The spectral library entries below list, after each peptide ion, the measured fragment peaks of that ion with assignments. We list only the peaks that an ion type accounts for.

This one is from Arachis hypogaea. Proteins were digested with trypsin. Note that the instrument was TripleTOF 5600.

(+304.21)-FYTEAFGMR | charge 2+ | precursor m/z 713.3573
1425.71 1000 p, 974.44 223 y8, 452.28 137 b1, 581.29 99 y5
175.12 72 y1, 811.37 65 y7, 424.28 41 a1, 510.25 37 y4
346.16 37 y3-NH3, 493.23 33 y4-NH3, 158.09 31 y1-NH3, 845.44 30 b4
615.35 26 b2, 136.08 25 Y immonium, 289.14 23 y2-NH3, 710.33 23 y6
916.48 21 b5, 587.35 18 a2, 363.18 17 y3, 276.14 15 internal AFG
How sure: confident

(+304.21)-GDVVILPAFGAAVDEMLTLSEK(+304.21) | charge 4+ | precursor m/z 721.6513
477.25 1000 b2, 675.40 829 b4, 788.49 610 b5, 901.56 348 b6
451.31 303 y1, 576.34 275 b3, 373.18 172 internal PAFG, 647.40 110 a4
1369.72 110 y9, 316.17 108 internal PAF, 362.24 88 b1, 881.54 88 y5
580.35 88 y2, 780.49 72 y4, 548.34 71 a3, 305.21 71 intact tag
1069.64 65 b8
How sure: confident

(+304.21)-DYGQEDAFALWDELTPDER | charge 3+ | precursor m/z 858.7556
304.16 1000 y2, 420.24 516 b1, 159.09 405 W immonium, 175.12 278 y1
583.30 278 b2, 1230.55 243 b8, 974.46 224 y8, 1160.53 205 y9
499.22 190 y4-NH3, 305.21 172 intact tag, 617.29 156 y5, 730.37 136 y6
640.32 132 b3, 1083.49 126 b7, 768.38 122 b4, 1012.45 122 b6
1301.60 112 b9, 136.07 98 Y immonium
How sure: confident

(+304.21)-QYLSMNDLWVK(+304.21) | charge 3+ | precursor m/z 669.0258
451.32 1000 y1, 136.08 502 Y immonium, 1156.57 396 b7, 550.39 354 y2
433.27 333 b1, 736.48 310 y3, 1269.65 270 b8, 596.33 207 b2
709.41 145 b3
How sure: confident